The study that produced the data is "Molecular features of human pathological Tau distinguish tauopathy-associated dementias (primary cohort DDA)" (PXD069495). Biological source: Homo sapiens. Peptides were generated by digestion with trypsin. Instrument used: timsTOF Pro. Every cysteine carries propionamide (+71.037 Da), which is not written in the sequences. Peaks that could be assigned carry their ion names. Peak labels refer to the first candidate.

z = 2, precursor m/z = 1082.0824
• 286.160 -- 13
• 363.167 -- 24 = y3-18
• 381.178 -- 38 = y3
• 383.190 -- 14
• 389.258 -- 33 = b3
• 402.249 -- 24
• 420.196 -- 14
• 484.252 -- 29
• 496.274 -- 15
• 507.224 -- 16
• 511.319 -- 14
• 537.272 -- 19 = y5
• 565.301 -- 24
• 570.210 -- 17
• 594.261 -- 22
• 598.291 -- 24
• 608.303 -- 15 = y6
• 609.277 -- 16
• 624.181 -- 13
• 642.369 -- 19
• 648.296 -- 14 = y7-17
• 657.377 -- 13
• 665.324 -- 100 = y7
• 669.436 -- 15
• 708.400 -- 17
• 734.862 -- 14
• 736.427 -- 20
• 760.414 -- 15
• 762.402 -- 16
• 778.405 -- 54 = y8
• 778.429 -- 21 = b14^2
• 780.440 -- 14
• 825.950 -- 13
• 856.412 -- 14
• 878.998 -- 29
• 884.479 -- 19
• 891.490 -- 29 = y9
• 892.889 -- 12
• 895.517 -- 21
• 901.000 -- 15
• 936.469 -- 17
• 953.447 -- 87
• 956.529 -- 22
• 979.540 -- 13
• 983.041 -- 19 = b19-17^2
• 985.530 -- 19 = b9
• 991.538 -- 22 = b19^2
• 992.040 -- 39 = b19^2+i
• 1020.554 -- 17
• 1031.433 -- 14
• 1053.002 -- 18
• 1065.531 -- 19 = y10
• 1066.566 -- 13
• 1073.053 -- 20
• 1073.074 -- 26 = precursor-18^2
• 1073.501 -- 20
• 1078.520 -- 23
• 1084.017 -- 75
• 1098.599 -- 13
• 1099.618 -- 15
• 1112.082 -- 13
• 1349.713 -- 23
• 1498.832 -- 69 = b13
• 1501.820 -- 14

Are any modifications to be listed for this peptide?
The answer is no.

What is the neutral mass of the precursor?
The expression (m/z − 1.00728) × 2 evaluates to 2162.150 Da.

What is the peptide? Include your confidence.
{"FLKPPSSEVLCILGAGVQAY": "very strong, 99%"}